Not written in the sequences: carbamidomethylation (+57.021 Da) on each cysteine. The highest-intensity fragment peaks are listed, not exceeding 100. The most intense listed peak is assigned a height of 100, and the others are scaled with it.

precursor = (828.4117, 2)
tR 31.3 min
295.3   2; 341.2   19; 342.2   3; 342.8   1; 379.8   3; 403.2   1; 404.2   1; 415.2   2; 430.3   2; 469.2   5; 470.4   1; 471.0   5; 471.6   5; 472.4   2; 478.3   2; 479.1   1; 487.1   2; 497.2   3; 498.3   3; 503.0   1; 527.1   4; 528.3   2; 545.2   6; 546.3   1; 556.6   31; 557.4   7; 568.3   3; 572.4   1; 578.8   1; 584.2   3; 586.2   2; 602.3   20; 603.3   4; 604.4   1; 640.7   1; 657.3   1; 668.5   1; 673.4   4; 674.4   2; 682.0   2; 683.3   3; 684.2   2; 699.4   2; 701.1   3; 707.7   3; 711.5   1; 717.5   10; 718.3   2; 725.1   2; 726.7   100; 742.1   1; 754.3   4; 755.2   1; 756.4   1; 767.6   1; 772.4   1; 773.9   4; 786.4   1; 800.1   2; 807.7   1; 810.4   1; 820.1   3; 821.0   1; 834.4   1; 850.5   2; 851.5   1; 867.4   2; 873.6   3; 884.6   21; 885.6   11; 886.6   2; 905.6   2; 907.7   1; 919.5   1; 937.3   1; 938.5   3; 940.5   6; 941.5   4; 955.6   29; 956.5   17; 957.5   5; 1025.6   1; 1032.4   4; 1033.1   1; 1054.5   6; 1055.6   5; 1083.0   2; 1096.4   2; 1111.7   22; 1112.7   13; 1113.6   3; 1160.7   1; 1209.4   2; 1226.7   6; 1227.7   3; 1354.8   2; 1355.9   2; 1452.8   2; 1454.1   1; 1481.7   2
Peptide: GFPGADGVAGPKGPSGER (prob. 98%)
Modified residues: none; Formula: C71H110N22O24; Error: +1.5 ppm; Intensity explained: 63%; Bond coverage: 8 of 17; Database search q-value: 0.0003; Protein: Collagen alpha-1(I) chain (Col1a1, P11087); Location: 483-500; Organism: Mus musculus; Neutral mass: 1654.809 Da
Assigned peaks: y9 (884.6), y10 (955.6), y12 (1111.7), y13 (1226.7), y15 (1354.8), y16^2+ (726.7), y17^2+ (800.1), b17 (1481.7), y10-17 (938.5), y16-18^2+ (717.5), b4-18 (341.2), b8-18 (683.3), a8 (673.4), y12^2+ or b13^2+ (556.6), b7 or y6 (602.3), y9 iso1 (885.6), y10 iso1 (956.5), y12 iso1 (1112.7), y13 iso1 (1227.7), y15 iso1 (1355.9)

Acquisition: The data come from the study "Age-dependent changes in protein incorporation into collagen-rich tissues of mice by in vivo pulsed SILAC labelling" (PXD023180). The sample originates from Mus musculus. Experimental condition: treatment: pulsed SILAC heavy lysine diet. The sample was digested using trypsin. The spectra were recorded with CID fragmentation. The fragment scans are low resolution (about ±0.5 m/z).